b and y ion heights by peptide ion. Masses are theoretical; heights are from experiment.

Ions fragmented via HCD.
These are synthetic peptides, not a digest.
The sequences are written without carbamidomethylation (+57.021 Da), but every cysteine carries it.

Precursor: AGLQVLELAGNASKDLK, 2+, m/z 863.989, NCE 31
-----
[1485.8271,37] (y14)
[1467.7802,115] (b15)
[1357.7686,347] (y13)
[1258.7002,999] (y12)
[1145.6161,819] (y11)
[1137.6262,15] (b12)
[1016.5735,673] (y10)
[903.4894,823] (y9)
[895.5247,63] (b9)
[832.4523,805] (y8)
[828.4700,35] (y16(2+))
[824.4876,116] (b8)
[799.9592,61] (y15(2+))
[775.4308,115] (y7)
[743.4172,134] (y14(2+))
[711.4036,209] (b7)
[679.3879,54] (y13(2+))
[661.3879,108] (y6)
[629.8537,45] (y12(2+))
[590.3508,160] (y5)
[582.3610,177] (b6)
[503.3188,91] (y4)
[469.2769,453] (b5)
[452.2484,195] (y9(2+))
[375.2238,120] (y3)
[370.2085,579] (b4)
[260.1969,289] (y2)
[242.1499,511] (b3)
[147.1128,146] (y1)
[129.0659,16] (b2)
-----

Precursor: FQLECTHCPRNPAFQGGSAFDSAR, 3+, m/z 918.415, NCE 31
-----
[1310.6124,37] (y13)
[1239.5555,184] (y22(2+))
[1142.5225,70] (y11)
[1118.4922,136] (y20(2+))
[1076.4288,30] (b8)
[1038.4768,103] (y19(2+))
[995.4541,52] (y10)
[987.9530,124] (y18(2+))
[919.4236,999] (y17(2+))
[867.3955,104] (y9)
[839.4083,211] (y16(2+))
[810.3741,25] (y8)
[806.3614,69] (b13(2+))
[722.3165,40] (b11(2+))
[655.8098,19] (y13(2+))
[518.2609,23] (b4)
[389.2183,33] (b3)
[333.1881,205] (y3)
[276.1343,254] (b2)
[175.1190,90] (y1)
-----

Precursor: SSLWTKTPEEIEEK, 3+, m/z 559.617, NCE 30
-----
[1102.5626,66] (y9)
[974.4677,210] (y8)
[873.4200,445] (y7)
[751.8905,268] (y12(2+))
[695.3484,999] (y11(2+))
[636.8271,49] (b11(2+))
[602.3088,527] (y10(2+))
[551.7850,186] (y9(2+))
[518.2820,97] (y4)
[487.7375,73] (y8(2+))
[474.2347,119] (b4)
[451.2425,31] (b8(2+))
[437.2137,274] (y7(2+))
[276.1554,98] (y2)
[203.1026,30] (y3(2+))
[175.0713,268] (b2)
[147.1128,302] (y1)
-----

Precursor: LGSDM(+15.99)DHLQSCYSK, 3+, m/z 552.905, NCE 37
-----
[1137.4994,115] (y9)
[1022.4724,246] (y8)
[885.4135,532] (y7)
[772.3294,999] (y6)
[772.3112,999] (y13(2+))
[755.8005,20] (b13(2+))
[743.8005,142] (y12(2+))
[700.2845,100] (y11(2+))
[644.2708,664] (y5)
[642.7710,122] (y10(2+))
[569.2533,121] (y9(2+))
[557.2388,260] (y4)
[550.7375,25] (b10(2+))
[511.7398,275] (y8(2+))
[397.2082,441] (y3)
[373.1718,21] (b4)
[258.1448,48] (b3)
[234.1448,997] (y2)
[199.1077,53] (y3(2+))
[171.1128,464] (b2)
[147.1128,541] (y1)
-----